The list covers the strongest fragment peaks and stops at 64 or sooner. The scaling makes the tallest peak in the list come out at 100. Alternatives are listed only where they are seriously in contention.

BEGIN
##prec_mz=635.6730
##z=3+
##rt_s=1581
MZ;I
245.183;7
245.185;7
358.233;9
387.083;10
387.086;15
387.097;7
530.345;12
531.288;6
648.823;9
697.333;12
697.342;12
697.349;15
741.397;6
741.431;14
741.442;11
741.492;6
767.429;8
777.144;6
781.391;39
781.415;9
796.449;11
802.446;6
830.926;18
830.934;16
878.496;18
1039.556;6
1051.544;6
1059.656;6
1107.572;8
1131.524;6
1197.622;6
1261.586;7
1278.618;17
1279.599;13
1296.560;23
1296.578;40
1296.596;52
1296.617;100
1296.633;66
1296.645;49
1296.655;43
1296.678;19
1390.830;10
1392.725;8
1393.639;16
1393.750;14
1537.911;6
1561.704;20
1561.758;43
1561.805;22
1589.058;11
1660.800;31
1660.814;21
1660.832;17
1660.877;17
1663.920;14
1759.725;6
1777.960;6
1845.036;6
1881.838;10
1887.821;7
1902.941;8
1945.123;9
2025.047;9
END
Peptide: RIIFPNHACEDPPAVLL, probability 99%
Modified residues: none | Calculated monoisotopic mass: 1903.9978 Da | Intensity explained: 32% | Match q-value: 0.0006 | Source protein: Low-density lipoprotein receptor-related protein 10 (LRP10, Q7Z4F1) | Position in protein: 20-36 | Precursor neutral mass: 1903.997 Da | Residues whose order the peaks leave open: R1-F4, A8-D11, P13-A14
Peak identities: y2+ = 245.185 | y12+ = 1278.618 | b4+ = 530.345 | b6+ = 741.442 | b7+ = 878.496 | b11+ = 1296.617 | b11++ = 648.823 | b12+ = 1393.639 | b12++ = 697.342 | b14+ = 1561.758 | b14++ = 781.391 | b15+ = 1660.832 | b15++ = 830.926 | y12-NH3+ = 1261.586 | b11-NH3+ = 1279.599

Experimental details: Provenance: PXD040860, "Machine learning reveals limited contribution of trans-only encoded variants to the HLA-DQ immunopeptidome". Organism of origin: Homo sapiens. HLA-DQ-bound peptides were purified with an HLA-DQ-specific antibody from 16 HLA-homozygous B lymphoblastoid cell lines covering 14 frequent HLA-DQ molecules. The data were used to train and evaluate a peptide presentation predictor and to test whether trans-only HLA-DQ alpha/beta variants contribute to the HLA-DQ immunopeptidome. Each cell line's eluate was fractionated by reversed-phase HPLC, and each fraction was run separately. Recorded for this sample: run type: fraction series; strain: IHW09060; material: HLA-homozygous B lymphoblastoid cells; medium: RPMI with 15% fetal bovine serum and sodium pyruvate; extract: HLA-DQ-bound peptides (SPVL3 antibody affinity eluate); fraction: RP-HPLC fraction 24. A protease was not used on the sample before the peptides were measured. These spectra were measured on TripleTOF 5600.